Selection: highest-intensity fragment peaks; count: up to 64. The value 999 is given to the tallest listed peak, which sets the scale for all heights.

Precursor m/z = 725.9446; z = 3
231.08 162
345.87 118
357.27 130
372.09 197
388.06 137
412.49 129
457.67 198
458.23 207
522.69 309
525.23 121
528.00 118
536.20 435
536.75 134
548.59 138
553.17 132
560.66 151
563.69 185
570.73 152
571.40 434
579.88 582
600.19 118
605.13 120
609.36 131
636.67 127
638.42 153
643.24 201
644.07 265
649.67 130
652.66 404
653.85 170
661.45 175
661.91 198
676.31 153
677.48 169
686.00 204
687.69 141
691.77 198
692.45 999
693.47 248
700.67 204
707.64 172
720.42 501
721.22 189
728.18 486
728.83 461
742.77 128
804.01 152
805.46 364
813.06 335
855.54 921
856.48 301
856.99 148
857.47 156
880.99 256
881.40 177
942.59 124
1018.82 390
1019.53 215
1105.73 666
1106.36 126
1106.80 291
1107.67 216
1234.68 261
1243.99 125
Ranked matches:
- DDNAHHDHESYYGDRDTE	99%
Modifications: none | Chemical formula: C88H118N28O38 | Calculated mass: 2174.8162 Da | Mass error: -1.9 ppm | Intensity explained: 37% | Observed mass: 2174.812 Da | Residues the ladder does not order: N3-A4, G13-E18
Annotation:
- y6, 692.45
- y7 +Y, 855.54
- y9 +SY, 1105.73
- y10 +E, 1234.68
- y11^3 +H, 458.23
- y14^2 +HHD, 880.99
- y16^3 +NA, 649.67
- b6^2, 345.87
- b7 +D, 805.46
- b8 +H, 942.59
- b10^2 +ES, 579.88
- b11^2 +Y, 661.45
- precursor-H2O^3, 720.42
- y6 M+1, 693.47
- y7 M+1, 856.48

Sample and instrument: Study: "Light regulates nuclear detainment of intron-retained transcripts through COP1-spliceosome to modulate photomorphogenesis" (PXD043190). Species of origin: Arabidopsis thaliana. The enzyme used for digestion was trypsin. Acquired on Orbitrap Fusion with HCD. The fragment scans are low resolution (about ±0.5 m/z).